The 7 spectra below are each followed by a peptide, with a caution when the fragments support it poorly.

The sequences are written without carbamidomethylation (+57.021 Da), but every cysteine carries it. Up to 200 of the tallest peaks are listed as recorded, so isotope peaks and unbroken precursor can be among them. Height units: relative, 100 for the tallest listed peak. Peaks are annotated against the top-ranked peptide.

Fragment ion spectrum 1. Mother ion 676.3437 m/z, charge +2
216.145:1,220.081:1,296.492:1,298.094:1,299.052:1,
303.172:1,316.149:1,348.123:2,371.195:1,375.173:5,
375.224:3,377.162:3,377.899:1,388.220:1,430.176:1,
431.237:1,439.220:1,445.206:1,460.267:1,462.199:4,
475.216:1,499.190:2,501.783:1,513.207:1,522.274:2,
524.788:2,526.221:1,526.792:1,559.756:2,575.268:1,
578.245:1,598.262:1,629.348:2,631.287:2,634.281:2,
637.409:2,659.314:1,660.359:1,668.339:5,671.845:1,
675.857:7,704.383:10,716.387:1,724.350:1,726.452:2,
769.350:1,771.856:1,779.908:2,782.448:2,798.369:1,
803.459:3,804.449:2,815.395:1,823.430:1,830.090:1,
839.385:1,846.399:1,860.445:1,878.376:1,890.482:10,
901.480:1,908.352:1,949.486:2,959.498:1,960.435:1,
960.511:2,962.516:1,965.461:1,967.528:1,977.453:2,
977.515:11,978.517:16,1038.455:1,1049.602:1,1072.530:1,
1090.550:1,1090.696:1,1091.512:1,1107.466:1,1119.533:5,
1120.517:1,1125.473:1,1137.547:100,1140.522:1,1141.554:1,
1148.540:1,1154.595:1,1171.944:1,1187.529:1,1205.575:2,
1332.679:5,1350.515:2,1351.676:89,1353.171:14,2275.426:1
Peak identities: 375.173 b3, 375.224 y3, 462.199 b4, 704.383 y5, 803.459 y6, 890.482 y7, 959.498 y8-H2O, 960.435 b8-NH3, 977.453 b8, 977.515 y8, 1072.530 b9-H2O, 1090.550 b9, 1119.533 y9-H2O, 1120.517 y9-NH3, 1137.547 y9, 1205.575 b10, 1351.676 prec
Candidate sequences:
- TICSSVDK(+86.04)LDK: high

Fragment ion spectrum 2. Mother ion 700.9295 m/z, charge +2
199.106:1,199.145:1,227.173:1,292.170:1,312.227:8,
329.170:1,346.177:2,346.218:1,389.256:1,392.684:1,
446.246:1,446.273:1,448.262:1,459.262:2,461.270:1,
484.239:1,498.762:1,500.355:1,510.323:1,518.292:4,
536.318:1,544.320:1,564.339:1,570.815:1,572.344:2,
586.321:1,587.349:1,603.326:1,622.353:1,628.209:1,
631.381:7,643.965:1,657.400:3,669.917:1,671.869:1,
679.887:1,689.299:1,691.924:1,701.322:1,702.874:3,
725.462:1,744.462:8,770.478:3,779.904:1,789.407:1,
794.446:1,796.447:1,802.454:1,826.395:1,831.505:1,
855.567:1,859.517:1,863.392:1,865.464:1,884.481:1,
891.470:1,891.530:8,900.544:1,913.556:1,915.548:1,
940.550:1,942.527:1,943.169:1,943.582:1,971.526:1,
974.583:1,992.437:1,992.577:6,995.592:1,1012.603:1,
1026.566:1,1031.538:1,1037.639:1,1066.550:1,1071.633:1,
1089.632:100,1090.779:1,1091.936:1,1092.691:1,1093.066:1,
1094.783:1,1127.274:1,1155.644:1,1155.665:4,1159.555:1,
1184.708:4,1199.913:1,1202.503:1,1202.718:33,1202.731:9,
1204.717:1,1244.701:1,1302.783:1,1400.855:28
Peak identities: 199.145 b2, 227.173 internal-IL, 312.227 b3, 346.177 internal-PTF, 389.256 y2, 446.273 y6 2+, 459.262 internal-LPTF, 510.323 b5, 518.292 y3, 536.318 y8-H2O 2+, 572.344 internal-PTFIL, 631.381 y4, 657.400 b6, 691.924 prec-H2O 2+, 744.462 y5, 770.478 b7, 891.530 y6, 974.583 y7-H2O, 992.577 y7, 1012.603 b9, 1071.633 y8-H2O, 1089.632 y8, 1184.708 y9-H2O, 1202.718 y9, 1400.855 prec
Candidate sequences:
- VVLPTFILEK(+86.04)R: high

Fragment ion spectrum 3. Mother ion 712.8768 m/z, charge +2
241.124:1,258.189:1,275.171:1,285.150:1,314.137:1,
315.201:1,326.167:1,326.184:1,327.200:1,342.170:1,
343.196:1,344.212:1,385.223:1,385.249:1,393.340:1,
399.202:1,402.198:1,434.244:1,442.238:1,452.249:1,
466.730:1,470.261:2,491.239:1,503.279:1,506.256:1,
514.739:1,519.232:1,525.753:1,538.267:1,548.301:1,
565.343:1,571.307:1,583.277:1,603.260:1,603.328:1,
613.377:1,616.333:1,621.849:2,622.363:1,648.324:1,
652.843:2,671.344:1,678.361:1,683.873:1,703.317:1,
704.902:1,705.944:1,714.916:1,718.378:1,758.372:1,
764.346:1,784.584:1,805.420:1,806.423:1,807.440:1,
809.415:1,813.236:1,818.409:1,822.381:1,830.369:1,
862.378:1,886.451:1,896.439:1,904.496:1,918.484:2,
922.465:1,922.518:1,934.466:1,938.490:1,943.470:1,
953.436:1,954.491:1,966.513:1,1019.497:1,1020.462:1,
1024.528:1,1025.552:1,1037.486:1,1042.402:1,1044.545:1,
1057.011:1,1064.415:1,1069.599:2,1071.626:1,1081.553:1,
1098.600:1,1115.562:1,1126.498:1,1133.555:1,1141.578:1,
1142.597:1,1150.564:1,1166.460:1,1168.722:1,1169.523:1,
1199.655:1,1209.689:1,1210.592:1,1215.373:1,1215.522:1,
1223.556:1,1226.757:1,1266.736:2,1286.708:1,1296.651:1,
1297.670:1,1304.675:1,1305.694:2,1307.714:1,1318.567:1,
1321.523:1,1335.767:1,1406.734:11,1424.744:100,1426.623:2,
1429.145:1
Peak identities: 315.201 a2, 326.167 b2-NH3, 343.196 b2, 452.249 y4-H2O, 470.261 y4, 506.256 b3, 571.307 y5, 718.378 y6, 805.420 y7, 806.423 y7 iso1, 918.484 y8, 954.491 b7, 1081.553 y9
Candidate sequences:
- QK(+86.04)YLSFTPPEK picked at isotope +1: low

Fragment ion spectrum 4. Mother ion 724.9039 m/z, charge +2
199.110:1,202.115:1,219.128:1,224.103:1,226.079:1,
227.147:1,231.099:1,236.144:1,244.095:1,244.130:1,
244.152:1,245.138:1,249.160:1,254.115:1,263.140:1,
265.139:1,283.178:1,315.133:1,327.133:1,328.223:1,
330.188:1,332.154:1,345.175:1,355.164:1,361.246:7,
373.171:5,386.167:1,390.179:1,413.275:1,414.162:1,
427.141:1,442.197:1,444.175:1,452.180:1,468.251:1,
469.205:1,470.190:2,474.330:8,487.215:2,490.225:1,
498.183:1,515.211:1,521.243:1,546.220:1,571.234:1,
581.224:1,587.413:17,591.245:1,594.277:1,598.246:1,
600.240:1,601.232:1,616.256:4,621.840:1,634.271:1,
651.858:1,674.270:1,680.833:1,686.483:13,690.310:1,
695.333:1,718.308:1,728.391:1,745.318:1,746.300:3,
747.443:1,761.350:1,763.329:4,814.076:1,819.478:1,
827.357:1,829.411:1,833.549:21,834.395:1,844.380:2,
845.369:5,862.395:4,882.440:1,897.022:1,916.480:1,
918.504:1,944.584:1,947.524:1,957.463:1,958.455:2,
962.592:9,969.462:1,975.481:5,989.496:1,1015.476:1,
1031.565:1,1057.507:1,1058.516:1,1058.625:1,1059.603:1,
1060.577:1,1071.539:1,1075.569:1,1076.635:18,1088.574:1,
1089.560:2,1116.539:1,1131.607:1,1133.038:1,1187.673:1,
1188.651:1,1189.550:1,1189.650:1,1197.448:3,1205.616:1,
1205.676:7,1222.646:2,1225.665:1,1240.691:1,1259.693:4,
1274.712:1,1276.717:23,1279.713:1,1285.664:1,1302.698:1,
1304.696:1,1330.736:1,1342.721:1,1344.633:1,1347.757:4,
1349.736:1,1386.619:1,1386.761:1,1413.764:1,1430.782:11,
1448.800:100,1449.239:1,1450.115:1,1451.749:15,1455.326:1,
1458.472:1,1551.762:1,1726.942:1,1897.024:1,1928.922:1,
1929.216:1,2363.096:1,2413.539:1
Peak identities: 244.095 internal-EN, 244.130 b3, 328.223 internal-LK(+86.04), 345.175 a4, 355.164 b4-H2O, 361.246 y2, 373.171 b4, 386.167 internal-AAEN, 444.175 internal-AENE, 469.205 b5-H2O, 470.190 b5-NH3, 474.330 y3, 487.215 b5, 587.413 y4, 598.246 b6-H2O, 616.256 b6, 651.858 b11 2+, 686.483 y5, 745.318 b7-H2O, 746.300 b7-NH3, 763.329 b7, 833.549 y6, 834.395 a8, 844.380 b8-H2O, 845.369 b8-NH3, 862.395 b8, 944.584 y7-H2O, 957.463 b9-H2O, 958.455 b9-NH3, 962.592 y7, 975.481 b9, 1058.625 y8-H2O, 1059.603 y8-NH3, 1071.539 b10-NH3, 1076.635 y8, 1088.574 b10, 1187.673 y9-H2O, 1188.651 y9-NH3, 1189.650 y9-NH3 iso1, 1205.676 y9, 1259.693 y10-NH3, 1276.717 y10, 1285.664 b11-NH3, 1302.698 b11, 1330.736 y11-NH3, 1347.757 y11, 1448.800 prec
Candidate sequences:
- TAAENEFVLLK(+86.04)K: high

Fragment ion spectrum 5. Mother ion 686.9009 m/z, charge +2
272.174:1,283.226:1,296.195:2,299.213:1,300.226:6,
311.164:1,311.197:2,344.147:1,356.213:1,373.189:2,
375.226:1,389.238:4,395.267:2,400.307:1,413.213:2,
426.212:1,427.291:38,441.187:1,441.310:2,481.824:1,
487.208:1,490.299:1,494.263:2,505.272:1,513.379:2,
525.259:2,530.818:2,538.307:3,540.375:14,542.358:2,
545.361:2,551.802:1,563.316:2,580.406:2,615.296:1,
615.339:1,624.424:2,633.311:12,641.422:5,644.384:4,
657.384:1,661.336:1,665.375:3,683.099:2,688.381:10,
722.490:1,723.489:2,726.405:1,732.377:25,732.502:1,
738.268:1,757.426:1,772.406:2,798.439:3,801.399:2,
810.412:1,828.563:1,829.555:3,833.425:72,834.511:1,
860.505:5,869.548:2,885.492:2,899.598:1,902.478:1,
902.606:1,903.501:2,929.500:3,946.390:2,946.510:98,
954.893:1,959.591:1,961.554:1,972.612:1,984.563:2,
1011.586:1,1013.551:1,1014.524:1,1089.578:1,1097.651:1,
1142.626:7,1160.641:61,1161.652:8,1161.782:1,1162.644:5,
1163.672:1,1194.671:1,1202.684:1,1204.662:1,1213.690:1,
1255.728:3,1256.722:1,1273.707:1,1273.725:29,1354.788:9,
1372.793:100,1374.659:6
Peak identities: 344.147 internal-VED, 389.238 y3, 427.291 b3, 441.310 internal-LK(+86.04)L, 540.375 b4, 542.358 internal-LK(+86.04)LT, 615.296 y5-H2O, 633.311 y5, 641.422 b5, 732.377 y6, 833.425 y7, 946.510 y8, 984.563 b8, 1097.651 b9, 1142.626 y9-H2O, 1160.641 y9, 1161.652 y9 iso1, 1255.728 y10-H2O, 1256.722 y10-H2O iso1, 1273.725 y10, 1372.793 prec
Candidate sequences:
- VLK(+86.04)LTVEDLEK: high

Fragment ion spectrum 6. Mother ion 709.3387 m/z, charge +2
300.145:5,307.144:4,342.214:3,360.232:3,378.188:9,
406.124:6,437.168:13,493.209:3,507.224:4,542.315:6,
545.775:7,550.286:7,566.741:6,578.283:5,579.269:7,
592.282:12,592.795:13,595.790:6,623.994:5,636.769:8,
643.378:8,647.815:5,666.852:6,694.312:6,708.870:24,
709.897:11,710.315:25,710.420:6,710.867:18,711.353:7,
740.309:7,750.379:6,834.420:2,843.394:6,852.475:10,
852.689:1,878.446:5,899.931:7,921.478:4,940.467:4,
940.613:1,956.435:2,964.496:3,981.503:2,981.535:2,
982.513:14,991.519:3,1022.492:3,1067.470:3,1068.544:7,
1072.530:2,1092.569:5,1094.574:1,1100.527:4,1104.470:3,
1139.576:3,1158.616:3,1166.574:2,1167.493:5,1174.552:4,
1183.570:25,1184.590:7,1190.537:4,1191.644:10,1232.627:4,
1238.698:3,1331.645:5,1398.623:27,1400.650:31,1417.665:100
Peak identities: 307.144 y2, 378.188 y3, 437.168 b4, 592.282 y9 2+, 852.475 y6, 964.496 y7-NH3, 981.503 y7, 1022.492 b8-H2O, 1068.544 y8, 1183.570 y9, 1417.665 prec
Candidate sequences:
- SFDSEFK(+86.04)LACK: high

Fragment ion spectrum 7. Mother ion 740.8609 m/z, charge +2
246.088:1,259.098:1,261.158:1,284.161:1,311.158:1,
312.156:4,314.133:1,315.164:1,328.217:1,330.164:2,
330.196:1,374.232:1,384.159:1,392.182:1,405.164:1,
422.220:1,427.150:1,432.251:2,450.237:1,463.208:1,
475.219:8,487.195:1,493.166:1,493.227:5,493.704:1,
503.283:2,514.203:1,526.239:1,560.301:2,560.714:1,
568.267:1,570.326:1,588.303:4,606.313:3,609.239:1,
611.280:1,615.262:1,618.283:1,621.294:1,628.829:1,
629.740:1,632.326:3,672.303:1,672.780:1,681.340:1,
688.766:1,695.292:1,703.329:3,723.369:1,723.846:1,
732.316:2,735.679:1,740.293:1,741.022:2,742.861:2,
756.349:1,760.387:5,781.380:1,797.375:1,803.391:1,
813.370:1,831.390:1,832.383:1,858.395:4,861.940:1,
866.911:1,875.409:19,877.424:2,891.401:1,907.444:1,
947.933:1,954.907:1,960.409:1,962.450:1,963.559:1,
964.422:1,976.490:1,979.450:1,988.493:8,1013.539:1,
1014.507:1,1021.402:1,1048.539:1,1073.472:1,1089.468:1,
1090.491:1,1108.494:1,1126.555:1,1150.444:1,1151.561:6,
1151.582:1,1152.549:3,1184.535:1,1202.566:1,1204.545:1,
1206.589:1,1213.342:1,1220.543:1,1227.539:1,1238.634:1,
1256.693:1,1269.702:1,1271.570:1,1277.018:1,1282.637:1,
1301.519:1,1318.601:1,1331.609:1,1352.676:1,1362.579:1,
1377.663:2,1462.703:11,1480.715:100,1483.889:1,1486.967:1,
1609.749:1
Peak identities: 261.158 y2, 312.156 b2-H2O, 330.164 b2, 374.232 y3, 392.182 internal-YID, 475.219 b3-H2O, 493.227 b3, 503.283 y4, 588.303 b4-H2O, 606.313 b4, 632.326 y5, 703.329 b5-H2O, 760.387 y6, 831.390 b6-H2O, 832.383 b6-NH3, 858.395 y7-NH3, 875.409 y7, 988.493 y8, 1089.468 b8-H2O, 1151.561 y9, 1202.566 b9-H2O, 1480.715 prec
Candidate sequences:
- EK(+72.02)YIDQEELNK: high

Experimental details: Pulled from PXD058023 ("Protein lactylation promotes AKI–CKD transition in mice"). Sample source (organism): Mus musculus. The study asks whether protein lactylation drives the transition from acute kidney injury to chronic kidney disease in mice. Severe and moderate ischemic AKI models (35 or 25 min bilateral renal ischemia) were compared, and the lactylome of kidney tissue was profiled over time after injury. Kidney tissue ground in liquid nitrogen and lysed in 8 M urea with deacetylase inhibitors (NAM, TSA). Proteins reduced with DTT, alkylated with iodoacetamide and digested with trypsin. Lactyl-lysine peptides enriched, analysed by LC-MS/MS on a timsTOF Pro. Digested with trypsin. Instrument used: timsTOF Pro. Where isotope peaks gave a fragment's charge, it was converted to its singly charged m/z.